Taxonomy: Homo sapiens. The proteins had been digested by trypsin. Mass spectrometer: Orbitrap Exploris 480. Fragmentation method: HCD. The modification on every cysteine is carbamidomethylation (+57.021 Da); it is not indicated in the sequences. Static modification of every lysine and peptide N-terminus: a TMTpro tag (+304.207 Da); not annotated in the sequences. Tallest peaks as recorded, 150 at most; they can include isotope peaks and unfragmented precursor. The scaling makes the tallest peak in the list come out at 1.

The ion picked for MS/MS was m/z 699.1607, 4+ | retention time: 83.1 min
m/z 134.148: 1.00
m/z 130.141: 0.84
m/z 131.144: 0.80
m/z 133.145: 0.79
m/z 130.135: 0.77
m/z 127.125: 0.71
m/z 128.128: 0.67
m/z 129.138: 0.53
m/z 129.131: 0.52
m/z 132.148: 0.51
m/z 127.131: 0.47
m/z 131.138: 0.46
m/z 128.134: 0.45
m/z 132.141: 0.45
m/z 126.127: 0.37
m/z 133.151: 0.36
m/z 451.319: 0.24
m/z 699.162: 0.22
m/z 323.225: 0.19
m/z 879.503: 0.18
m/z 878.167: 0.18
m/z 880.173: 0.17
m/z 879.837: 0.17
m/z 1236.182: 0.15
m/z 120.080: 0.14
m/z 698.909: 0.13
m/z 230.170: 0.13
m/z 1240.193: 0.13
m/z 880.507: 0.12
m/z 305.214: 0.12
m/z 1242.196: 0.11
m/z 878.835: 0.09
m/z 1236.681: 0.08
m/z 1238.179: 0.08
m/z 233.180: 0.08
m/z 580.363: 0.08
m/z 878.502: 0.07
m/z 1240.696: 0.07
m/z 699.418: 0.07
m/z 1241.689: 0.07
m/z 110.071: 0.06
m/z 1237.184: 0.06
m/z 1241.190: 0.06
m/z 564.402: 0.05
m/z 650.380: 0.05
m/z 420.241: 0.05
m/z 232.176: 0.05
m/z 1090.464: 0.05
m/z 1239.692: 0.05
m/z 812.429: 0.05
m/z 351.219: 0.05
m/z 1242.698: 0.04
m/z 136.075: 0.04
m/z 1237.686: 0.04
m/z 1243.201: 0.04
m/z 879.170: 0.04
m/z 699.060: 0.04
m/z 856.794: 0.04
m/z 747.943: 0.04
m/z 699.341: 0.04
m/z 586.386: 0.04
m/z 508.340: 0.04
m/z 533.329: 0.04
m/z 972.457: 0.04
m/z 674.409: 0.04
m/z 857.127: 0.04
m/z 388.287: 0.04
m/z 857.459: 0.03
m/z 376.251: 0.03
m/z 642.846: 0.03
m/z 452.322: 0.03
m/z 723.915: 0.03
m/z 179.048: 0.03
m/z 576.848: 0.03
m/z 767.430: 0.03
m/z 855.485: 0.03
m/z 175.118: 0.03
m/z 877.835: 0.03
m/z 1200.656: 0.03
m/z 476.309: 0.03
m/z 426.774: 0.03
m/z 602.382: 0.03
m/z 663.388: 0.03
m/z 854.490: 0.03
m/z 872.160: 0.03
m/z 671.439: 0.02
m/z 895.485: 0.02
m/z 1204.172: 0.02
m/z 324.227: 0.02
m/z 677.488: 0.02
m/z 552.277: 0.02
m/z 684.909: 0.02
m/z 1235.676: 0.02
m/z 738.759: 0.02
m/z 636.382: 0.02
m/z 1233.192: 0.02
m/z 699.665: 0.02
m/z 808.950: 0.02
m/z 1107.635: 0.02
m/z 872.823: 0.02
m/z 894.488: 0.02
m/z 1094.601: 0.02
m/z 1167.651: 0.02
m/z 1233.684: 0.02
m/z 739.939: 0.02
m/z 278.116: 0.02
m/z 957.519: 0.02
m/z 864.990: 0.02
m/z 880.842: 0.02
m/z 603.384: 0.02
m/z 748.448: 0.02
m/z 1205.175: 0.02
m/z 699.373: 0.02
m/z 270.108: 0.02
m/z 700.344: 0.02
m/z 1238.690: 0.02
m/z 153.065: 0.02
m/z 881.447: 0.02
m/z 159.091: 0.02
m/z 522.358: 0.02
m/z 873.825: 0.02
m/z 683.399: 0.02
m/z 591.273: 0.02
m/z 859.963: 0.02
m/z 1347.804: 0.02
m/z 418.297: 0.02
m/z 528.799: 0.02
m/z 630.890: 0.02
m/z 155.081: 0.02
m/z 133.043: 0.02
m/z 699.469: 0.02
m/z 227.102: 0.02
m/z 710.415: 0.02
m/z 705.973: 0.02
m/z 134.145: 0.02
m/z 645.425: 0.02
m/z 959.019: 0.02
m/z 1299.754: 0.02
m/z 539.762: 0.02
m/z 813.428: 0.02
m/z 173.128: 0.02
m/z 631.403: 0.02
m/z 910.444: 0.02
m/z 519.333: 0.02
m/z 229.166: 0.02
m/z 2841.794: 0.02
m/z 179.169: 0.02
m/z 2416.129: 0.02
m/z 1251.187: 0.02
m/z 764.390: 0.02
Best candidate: DKVNSFFSTFKEK
Confidence: confident
Not ruled out: none
PTMs: only the fixed ones; Molecular formula: C105[13C]28H209N21[15N]8O34; Theoretical neutral mass: 2792.6219 Da; Matched intensity: 71%; Bonds covered: 10 of 12; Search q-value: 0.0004
Annotated peaks:
m/z 451.319: y1
m/z 580.363: y2
m/z 630.890: y5^2
m/z 1347.804: y6
m/z 674.409: y6^2
m/z 747.943: y7^2
m/z 864.990: y9^2
m/z 420.241: b1
m/z 426.774: b2^2
m/z 476.309: b3^2
m/z 533.329: b4^2
m/z 576.848: b5^2
m/z 1299.754: b6
m/z 650.380: b6^2
m/z 723.915: b7^2
m/z 767.430: b8^2
m/z 1107.635: b11^2
m/z 738.759: b11^3
m/z 808.950: b9-H2O^2
m/z 699.162: precursor^4
m/z 120.080: immonium F
m/z 305.214: tag ion
m/z 126.127: reporter
m/z 127.125: reporter
m/z 127.131: reporter
m/z 128.128: reporter
m/z 128.134: reporter
m/z 129.131: reporter
m/z 129.138: reporter
m/z 130.135: reporter
m/z 130.141: reporter
m/z 131.138: reporter
m/z 131.144: reporter
m/z 132.141: reporter
m/z 132.148: reporter
m/z 133.145: reporter
m/z 133.151: reporter
m/z 134.145: reporter
m/z 134.148: reporter
m/z 452.322: y1 isotope
m/z 699.418: precursor^4 isotope
m/z 699.665: precursor^4 2nd isotope
m/z 748.448: y7^2 isotope